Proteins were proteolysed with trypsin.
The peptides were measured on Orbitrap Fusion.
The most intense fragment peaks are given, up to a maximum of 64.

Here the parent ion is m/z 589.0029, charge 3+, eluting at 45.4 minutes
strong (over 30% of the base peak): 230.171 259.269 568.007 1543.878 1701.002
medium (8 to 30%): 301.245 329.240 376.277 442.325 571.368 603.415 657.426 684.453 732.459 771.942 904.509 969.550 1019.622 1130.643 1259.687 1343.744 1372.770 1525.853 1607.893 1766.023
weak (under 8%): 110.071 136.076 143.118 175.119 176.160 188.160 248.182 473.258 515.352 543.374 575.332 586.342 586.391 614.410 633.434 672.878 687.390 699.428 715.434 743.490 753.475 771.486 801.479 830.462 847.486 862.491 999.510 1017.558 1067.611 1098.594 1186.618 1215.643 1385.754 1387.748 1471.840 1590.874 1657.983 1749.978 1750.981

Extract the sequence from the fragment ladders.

Neutral precursor mass: 1763.987 Da, from m/z 589.0029 at charge 3+.

y series, reading in from the C-terminus, initial value water plus a proton (19.018):
y1 376.277: +357.259 = K(+229.16)
y3 603.415: +227.138 = a gap that could be A + R, or L/I + N, or Q + V
y4 732.459: +129.044 = E
y5 847.486: +115.027 = D
Delta mass, final y ion to intact peptide (MH+): 917.51 = a gap that this step does not resolve

The b ladder begins at 1.007 (a proton) and is read from the N-terminus:
b1 329.240: +328.233 = V with the terminal +229.16
b2 442.325: +113.085 = L/I
b3 571.368: +129.043 = E
b4 684.453: +113.085 = L/I
b5 771.486: +87.033 = S

b 771.486 plus y 847.486 differs from the neutral mass plus two protons by 147.03 = M(+15.99)

From these steps alone: [TMT6plex]-VLELSM[Oxidation]DE[gap 227.138]K[TMT6plex]. L stands for leucine or isoleucine, which have the same mass.

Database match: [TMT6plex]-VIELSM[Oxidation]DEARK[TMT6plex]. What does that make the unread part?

227.138 = AR (calculated 227.138)
The peptide's calculated mass is 1763.986 Da.

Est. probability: 0.99
Assigned peaks:
ion	m/z
intact tag	230.171
y4	732.459
b3	571.368
y10-CH4SO	1372.770
y1	376.277
y3	603.415
b1	329.240
y9-CH4SO	1259.687
b7-CH4SO	969.550
b4	684.453
y8-CH4SO	1130.643
b2	442.325
a1	301.245
y7-CH4SO	1017.558
y2-NH3	515.352
y3-NH3	586.391
y5	847.486
b5-H2O	753.475
b8-CH4SO	1098.594
b5	771.486
a3	543.374
y4-NH3	715.434
y5-NH3	830.462
a5	743.490